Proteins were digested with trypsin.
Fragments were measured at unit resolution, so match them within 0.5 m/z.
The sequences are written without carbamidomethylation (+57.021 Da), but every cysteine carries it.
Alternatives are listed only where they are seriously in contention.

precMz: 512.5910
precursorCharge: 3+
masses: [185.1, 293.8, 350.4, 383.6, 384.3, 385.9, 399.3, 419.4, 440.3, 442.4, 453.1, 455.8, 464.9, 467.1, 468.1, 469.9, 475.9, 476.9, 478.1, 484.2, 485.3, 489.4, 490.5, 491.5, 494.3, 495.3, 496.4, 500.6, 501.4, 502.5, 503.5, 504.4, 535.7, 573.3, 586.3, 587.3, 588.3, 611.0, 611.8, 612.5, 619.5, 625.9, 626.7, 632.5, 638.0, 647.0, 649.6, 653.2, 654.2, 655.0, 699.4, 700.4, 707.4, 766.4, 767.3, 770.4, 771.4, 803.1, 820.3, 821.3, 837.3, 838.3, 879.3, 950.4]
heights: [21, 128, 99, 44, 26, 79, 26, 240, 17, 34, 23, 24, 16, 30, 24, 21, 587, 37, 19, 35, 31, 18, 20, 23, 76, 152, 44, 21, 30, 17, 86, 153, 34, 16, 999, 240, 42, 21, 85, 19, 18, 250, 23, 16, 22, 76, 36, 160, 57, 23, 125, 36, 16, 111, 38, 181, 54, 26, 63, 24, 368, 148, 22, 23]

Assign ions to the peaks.
y5 (586.3) | y5^2 (293.8) | y6 (699.4) | y6^2 (350.4) | y7 (770.4) | y7^2 (385.9) | y8^2 (442.4) | y11^2 (647.0) | b5 (653.2) | b6 (766.4) | b6^2 (383.6) | b7 (837.3) | b7^2 (419.4) | b8 (950.4) | b8^2 (475.9) | b7-NH3 (820.3) | y5 M+1 (587.3) | b5 M+1 (654.2) | y6 M+1 (700.4) | b6 M+1 (767.3) | y7 M+1 (771.4) | b7-NH3 M+1 (821.3) | b7 M+1 (838.3)

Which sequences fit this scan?
NEFMMIALPNLDK
Assignment confidence: 0.99
Other candidates: none close

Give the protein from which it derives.
Kynurenine 3-monooxygenase (KMO, A0A8W8HU96), residues 217 to 229; it is shared, with other genes numbering 2.

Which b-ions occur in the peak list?
b5, b6, b7 and b8.

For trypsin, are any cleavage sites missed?
No, none.

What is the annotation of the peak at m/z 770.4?
The ion y7 gives the peak at m/z 770.4; it corresponds to the last 7 residues (ALPNLDK), charge 1+.